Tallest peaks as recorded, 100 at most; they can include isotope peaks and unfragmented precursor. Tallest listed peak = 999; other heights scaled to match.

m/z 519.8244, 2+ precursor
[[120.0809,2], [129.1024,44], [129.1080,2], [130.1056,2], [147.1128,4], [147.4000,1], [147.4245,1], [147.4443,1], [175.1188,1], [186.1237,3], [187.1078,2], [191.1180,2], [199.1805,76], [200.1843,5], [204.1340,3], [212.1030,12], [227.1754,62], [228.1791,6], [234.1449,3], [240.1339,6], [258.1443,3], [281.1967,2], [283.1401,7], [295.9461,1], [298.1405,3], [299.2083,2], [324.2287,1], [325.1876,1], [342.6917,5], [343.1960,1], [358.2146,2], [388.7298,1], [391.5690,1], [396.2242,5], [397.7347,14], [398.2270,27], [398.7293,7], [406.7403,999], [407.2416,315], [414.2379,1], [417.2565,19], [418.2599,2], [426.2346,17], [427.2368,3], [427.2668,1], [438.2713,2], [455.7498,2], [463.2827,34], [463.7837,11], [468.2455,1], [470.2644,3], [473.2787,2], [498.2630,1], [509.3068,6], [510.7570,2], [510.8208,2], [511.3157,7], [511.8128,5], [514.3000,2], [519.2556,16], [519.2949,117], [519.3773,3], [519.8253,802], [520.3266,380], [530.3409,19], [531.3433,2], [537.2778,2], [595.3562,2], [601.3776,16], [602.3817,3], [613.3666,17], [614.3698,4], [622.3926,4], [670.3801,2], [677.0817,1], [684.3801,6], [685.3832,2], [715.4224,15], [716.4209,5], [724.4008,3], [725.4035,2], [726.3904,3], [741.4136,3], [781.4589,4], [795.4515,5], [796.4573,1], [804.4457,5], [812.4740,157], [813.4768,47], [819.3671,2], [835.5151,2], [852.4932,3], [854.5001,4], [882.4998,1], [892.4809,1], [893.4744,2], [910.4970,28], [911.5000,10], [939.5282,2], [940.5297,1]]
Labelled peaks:
mz,ion
147.1128,y1 +K
204.1340,y2 +G
417.2565,y4 +GR
530.3409,y5 +I
601.3776,y6 +A
715.4224,y7 +N
358.2146,y7²⁺
812.4740,y8 +P
406.7403,y8²⁺
463.2827,y9²⁺ +L
227.1754,b2 +LL
324.2287,b3 +P
438.2713,b4 +N
509.3068,b5 +A
622.3926,b6 +I
835.5151,b8 +GR
129.1024,y1-H2O
186.1237,y2-H2O
187.1078,y2-NH3
795.4515,y8-NH3
398.2270,y8-NH3²⁺
199.1805,a2
510.8208,p-H2O²⁺
511.3157,p-NH3²⁺
519.8253,p²⁺
212.1030,int PN
283.1401,int PNA
325.1876,int LPN
396.2242,int LPNA
130.1056,y1-H2O isotope
200.1843,a2 isotope
228.1791,b2 isotope
398.7293,y8-NH3²⁺ isotope
407.2416,y8²⁺ isotope
418.2599,y4 isotope
463.7837,y9²⁺ isotope
511.8128,p-NH3²⁺ isotope
520.3266,p²⁺ isotope
531.3433,y5 isotope
602.3817,y6 isotope
716.4209,y7 isotope
796.4573,y8-NH3 isotope
813.4768,y8 isotope
Peptide matches:
1. LLPNAIGRGK	0.99
PTMs: none; Formula: C46H83N15O12; Calculated mass: 1037.6346 Da; Mass error: -0.3 ppm; Neutral mass: 1037.634 Da

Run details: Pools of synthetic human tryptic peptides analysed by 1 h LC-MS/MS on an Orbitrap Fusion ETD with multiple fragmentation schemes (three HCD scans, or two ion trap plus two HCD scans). Dissociation method: HCD. These are synthetic peptides, not a digest.